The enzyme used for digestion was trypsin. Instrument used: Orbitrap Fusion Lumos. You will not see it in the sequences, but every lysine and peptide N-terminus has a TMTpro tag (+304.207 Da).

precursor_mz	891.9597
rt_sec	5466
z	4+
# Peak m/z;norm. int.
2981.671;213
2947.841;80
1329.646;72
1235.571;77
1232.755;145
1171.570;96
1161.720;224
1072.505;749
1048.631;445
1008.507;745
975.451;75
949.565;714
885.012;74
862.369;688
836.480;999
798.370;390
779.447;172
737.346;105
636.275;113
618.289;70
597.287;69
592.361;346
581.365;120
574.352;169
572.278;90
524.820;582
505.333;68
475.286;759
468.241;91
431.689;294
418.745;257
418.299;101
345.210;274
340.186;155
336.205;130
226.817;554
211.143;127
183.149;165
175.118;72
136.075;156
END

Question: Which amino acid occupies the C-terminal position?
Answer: Arginine, written R.

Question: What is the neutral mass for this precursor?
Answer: Result 3563.810 Da; calc: (m/z − 1.00728) × 4.

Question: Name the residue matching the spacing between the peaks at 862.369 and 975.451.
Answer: The observed gap, 113.082, agrees with the residue mass of leucine or isoleucine (L/I), 113.084.

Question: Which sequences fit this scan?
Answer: LSSPFLVLATQNPLEQEGTYPLPEAQM[+15.9949]DR
Assignment confidence: near certain, 99%

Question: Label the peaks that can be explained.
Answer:
b5: 836.48
y9: 1072.51
y9-CH4SO: 1008.51
b6: 949.57
y7: 862.37
b7: 1048.63
y7-CH4SO: 798.37
b3: 592.36
y7^2: 431.69
b8: 1161.72
b3-H2O: 574.35
internal-PL-CO: 183.15
imm(Y): 136.08
internal-PLE: 340.19
b9: 1232.76
internal-PL: 211.14
y5: 636.28
b1: 418.30
y10-CH4SO: 1171.57
internal-PLEQ: 468.24
y5-CH4SO: 572.28
y10: 1235.57
y8: 975.45
y12-CH4SO: 1329.65
y1: 175.12
y10^2: 618.29
internal-PLEQE: 597.29
b2: 505.33

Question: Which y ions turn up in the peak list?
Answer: y1, y5, y7, y8, y9 and y10.

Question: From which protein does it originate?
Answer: Putative Mg chelatase (Bd2797, Q6MJI0), residues 169 to 197.

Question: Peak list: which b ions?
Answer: b1, b2, b3, b5, b6, b7, b8 and b9.